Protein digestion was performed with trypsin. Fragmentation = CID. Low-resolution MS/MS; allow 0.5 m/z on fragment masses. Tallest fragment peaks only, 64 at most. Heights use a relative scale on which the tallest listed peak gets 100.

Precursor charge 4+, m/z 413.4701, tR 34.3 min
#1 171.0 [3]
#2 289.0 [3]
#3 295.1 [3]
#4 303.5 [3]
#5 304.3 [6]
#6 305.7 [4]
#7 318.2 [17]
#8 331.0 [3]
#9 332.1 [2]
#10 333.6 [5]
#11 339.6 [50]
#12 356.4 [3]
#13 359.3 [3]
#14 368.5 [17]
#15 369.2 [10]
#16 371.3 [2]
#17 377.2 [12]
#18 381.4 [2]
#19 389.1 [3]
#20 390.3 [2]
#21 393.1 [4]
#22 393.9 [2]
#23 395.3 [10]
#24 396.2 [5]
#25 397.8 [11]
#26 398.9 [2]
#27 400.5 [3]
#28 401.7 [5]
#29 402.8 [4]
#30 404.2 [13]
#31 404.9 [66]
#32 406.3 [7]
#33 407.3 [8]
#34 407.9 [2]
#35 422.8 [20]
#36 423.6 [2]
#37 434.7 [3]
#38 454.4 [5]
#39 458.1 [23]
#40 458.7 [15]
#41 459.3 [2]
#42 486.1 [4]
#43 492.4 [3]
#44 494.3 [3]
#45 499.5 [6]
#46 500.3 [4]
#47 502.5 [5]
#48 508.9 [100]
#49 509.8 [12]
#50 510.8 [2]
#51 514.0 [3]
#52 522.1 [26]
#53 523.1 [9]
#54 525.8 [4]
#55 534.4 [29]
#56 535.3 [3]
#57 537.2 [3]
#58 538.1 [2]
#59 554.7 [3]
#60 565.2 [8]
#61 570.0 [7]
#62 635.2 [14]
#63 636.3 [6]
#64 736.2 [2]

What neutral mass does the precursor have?
1649.851 Da, i.e. (m/z − 1.00728) × 4.

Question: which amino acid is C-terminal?
Arginine, i.e. R.

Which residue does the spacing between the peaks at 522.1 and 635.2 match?
The interval measures 113.1 and matches leucine or isoleucine (L/I), residue mass 113.1.

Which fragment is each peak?
508.9 y9^2, 339.6 y9^3, 522.1 b4, 458.1 y8^2, 422.8 y7^2, 318.2 b5^2, 635.2 b5, 404.2 b7^2, 377.2 y10^3, 395.3 b7-H2O^2, 523.1 b4 M+1, 565.2 y10^2, 636.3 b5 M+1

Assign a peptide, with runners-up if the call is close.
KYTEITATHFQGVR, 0.99